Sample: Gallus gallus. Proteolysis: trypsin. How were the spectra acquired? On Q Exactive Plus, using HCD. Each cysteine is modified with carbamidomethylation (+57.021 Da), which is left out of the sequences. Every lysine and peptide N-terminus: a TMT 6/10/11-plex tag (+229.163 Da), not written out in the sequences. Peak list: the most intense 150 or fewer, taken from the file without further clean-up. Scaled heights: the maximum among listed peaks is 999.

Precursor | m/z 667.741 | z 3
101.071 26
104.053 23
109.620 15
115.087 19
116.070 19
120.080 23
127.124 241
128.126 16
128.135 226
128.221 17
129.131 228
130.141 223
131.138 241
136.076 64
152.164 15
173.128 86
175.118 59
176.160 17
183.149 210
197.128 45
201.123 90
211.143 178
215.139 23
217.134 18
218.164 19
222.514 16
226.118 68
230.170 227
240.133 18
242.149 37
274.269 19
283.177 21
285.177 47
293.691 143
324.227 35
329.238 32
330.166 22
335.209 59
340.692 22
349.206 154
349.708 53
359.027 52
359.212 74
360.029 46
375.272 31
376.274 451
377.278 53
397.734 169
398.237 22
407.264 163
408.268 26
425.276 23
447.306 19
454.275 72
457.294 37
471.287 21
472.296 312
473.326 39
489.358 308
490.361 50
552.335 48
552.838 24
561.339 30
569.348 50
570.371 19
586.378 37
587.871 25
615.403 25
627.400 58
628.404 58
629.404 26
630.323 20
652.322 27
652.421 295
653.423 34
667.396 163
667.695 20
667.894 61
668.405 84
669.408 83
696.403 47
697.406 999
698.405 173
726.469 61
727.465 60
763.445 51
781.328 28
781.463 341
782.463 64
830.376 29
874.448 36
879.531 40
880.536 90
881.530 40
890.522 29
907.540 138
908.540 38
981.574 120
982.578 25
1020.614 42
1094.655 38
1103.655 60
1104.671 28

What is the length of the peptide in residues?
Its length is 13 residues.

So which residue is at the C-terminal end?
K (lysine).

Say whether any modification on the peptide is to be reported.
No modifications to list.

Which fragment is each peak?
101.071 imm Q, 127.124 reporter ion, 128.126 reporter ion, 128.135 reporter ion, 129.131 reporter ion, 130.141 reporter ion, 131.138 reporter ion, 136.076 imm Y, 173.128 int. TV-CO, 183.149 int. LP-CO, 197.128 int. LT-H2O, 201.123 int. TV, 211.143 int. LP, 215.139 int. LT, 226.118 int. PQ, 230.170 whole tag, 324.227 int. PLL, 330.166 int. TVE, 359.212 b1, 376.274 y1, 377.278 y1 M+1, 425.276 int. PLLT, 472.296 b2, 489.358 y2, 490.361 y2 M+1, 569.348 b3, 652.421 y3, 653.423 y3 M+1, 669.408 a4, 697.406 b4, 698.405 b4 M+1, 781.463 y4, 782.463 y4 M+1, 880.536 y5, 890.522 b6-NH3, 907.540 b6, 908.540 b6 M+1, 981.574 y6, 982.578 y6 M+1, 1094.655 y7, 1103.655 b8-H2O

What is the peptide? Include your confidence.
ELPQPLLTVEYLK
Confidence: 99%

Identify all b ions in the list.
b1, b2, b3, b4 and b6.

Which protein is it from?
Rho GTPase-activating protein 18 (ARHGAP18, A0A1D5PSK2), residues 396 to 408.

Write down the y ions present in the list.
y1, y2, y3, y4, y5, y6 and y7.